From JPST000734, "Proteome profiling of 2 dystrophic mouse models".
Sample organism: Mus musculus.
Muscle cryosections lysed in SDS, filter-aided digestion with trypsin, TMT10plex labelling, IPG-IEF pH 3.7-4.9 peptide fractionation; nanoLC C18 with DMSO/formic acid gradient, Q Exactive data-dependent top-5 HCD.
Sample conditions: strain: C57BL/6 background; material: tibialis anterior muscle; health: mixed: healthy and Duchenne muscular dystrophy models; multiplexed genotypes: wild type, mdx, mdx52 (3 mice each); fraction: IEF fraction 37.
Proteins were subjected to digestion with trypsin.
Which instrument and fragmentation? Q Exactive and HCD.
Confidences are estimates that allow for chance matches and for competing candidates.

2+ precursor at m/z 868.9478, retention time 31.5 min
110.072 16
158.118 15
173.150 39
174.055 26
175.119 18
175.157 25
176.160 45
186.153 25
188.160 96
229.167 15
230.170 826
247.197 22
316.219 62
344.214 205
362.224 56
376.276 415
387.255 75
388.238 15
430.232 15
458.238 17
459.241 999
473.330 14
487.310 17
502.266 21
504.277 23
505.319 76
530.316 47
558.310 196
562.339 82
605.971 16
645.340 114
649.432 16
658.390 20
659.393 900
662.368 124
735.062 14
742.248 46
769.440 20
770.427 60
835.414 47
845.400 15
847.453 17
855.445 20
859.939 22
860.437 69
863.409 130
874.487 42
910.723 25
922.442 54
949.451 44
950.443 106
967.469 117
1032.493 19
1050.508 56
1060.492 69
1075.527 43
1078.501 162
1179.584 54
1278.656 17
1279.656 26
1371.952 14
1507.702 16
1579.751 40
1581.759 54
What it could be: {"[+229.1629]-NDVSW[+31.9898]SQPGEK[+229.1629]": "fairly confident"}
Theoretical neutral mass: 1735.8783 Da | Precursor error: +1.6 ppm | Neutral mass: 1735.881 Da | Order taken from the database: none
Marked peaks:
b2: 459.241
y4: 659.393
cleaved tag: 230.170
y1: 376.276
b1: 344.214
b3: 558.310
b7: 1078.501
b5: 863.409
b4: 645.340
b6: 950.443
y3: 562.339
y2: 505.319
b7-H2O: 1060.492
precursor-NH3++: 860.437
a1: 316.219
y5-NH3: 770.427
a7: 1050.508
a6: 922.442
y8: 1179.584
a3: 530.316
a5: 835.414
y7-NH3: 1075.527
y6: 874.487
y9 13C: 1279.656
precursor-H2O++: 859.939
y5-H2O: 769.440
y9: 1278.656
y2-H2O: 487.310
b5-H2O: 845.400